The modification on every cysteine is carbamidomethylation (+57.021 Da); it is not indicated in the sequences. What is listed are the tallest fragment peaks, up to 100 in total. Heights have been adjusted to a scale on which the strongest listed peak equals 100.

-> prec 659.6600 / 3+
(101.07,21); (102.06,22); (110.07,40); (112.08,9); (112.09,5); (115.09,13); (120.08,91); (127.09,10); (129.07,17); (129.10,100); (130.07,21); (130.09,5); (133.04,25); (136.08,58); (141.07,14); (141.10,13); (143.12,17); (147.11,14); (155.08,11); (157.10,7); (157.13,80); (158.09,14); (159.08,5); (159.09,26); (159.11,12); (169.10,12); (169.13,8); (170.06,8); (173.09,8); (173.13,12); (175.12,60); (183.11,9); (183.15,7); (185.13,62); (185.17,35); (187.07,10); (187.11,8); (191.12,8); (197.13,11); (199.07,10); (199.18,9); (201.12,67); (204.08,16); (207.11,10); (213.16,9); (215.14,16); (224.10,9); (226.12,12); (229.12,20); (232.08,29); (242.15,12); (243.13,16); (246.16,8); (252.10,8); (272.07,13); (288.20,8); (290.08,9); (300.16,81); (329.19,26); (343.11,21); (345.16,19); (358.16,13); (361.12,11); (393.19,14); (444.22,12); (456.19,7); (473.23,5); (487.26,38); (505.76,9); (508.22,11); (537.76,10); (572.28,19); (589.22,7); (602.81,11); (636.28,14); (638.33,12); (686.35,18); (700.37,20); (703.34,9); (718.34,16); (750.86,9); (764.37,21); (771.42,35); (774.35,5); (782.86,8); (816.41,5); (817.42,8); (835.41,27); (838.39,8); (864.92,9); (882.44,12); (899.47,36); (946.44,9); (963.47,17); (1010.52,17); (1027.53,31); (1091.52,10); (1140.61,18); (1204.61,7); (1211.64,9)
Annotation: 101.07 (imm. Q) | 102.06 (imm. E) | 112.09 (imm. R-NH3) | 133.04 (imm. C(cam)) | 157.13 (a2) | 158.09 (y1-NH3) | 175.12 (y1) | 185.13 (b2) | 246.16 (y2) | 300.16 (b3) | 329.19 (y3-CH4SO) | 343.11 (int. ECA-H2O) | 345.16 (int. CAL) | 358.16 (int. DLE) | 361.12 (int. ECA) | 393.19 (y3) | 473.23 (y8-H2O^2+) | 508.22 (y4) | 537.76 (y9-NH3^2+) | 572.28 (y5-CH4SO) | 602.81 (y10^2+) | 636.28 (y5) | 638.33 (y11^2+) | 686.35 (y12-CH4SO^2+) | 700.37 (y6-CH4SO) | 718.34 (y12^2+) | 750.86 (y13-CH4SO^2+) | 764.37 (y6) | 771.42 (y7-CH4SO) | 774.35 (y13-NH3^2+) | 782.86 (y13^2+) | 835.41 (y7) | 899.47 (y8-CH4SO) | 946.44 (y8-NH3) | 963.47 (y8) | 1027.53 (y9-CH4SO) | 1091.52 (y9) | 1140.61 (y10-CH4SO) | 1204.61 (y10) | 1211.64 (y11-CH4SO)
Matches: {"LADLECALQQAKQDM(+15.99)AR": "secure, 99%"}
Explained intensity: 45%
Species: Homo sapiens
Precursor neutral mass: 1975.958 Da
Order taken from the database: L1-A2

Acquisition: The origin of the sample is Homo sapiens. The sample: material: peripheral blood mononuclear cells; treatment: inflammatory stimulation; extract: nuclear proteins; method: Q Exactive LC-MS/MS. Enzyme: trypsin. The peptide ions were fragmented by HCD.